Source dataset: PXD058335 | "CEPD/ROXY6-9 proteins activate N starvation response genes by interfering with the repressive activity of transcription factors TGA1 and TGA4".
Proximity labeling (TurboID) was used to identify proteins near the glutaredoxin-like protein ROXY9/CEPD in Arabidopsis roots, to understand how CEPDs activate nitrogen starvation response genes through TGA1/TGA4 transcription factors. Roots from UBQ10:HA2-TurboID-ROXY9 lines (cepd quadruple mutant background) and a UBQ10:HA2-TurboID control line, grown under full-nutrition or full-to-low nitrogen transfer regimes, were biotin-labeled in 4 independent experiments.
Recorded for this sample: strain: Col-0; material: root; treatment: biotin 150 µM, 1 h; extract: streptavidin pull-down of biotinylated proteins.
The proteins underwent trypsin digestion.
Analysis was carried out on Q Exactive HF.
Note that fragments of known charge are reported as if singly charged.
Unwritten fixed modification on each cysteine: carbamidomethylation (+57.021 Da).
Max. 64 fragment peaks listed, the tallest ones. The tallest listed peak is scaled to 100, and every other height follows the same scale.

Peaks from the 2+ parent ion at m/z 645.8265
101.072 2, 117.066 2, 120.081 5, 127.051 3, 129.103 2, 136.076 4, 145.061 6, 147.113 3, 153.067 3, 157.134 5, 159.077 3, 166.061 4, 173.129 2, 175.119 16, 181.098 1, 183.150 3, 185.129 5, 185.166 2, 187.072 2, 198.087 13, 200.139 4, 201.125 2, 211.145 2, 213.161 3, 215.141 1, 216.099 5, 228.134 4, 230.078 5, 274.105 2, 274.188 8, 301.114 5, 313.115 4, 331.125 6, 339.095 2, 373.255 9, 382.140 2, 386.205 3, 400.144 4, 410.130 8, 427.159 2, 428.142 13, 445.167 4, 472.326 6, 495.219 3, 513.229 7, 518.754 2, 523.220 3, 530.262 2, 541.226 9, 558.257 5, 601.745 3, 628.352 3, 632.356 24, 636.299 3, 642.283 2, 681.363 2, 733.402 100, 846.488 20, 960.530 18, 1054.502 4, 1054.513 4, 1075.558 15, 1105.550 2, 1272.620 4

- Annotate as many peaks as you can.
  - 117.07: a2
- 127.05: b2-H2O
- 145.06: b2
- 159.08: int(SA)
- 175.12: y1
- 187.07: int(AD)
- 198.09: b3-H2O
- 200.14: int(NI-CO)
- 215.14: int(IT)
- 216.10: b3
- 228.13: int(NI)
- 230.08: int(DN)
- 274.11: int(SAD)
- 274.19: y2
- 301.11: int(ADN)
- 313.12: b4-H2O
- 331.13: b4
- 373.26: y3
- 427.16: b5-H2O
- 428.14: b5-NH3
- 445.17: b5
- 472.33: y4
- 541.23: b6-NH3
- 558.26: b6
- 632.36: y5
- 733.40: y6
- 846.49: y7
- 960.53: y8
- 1075.56: y9

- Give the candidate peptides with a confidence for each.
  {"GSADNITCVVVR": "99%"}

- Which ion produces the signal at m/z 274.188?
  The ion y2 gives the peak at m/z 274.188; it corresponds to the last 2 residues (VR), charge 1+.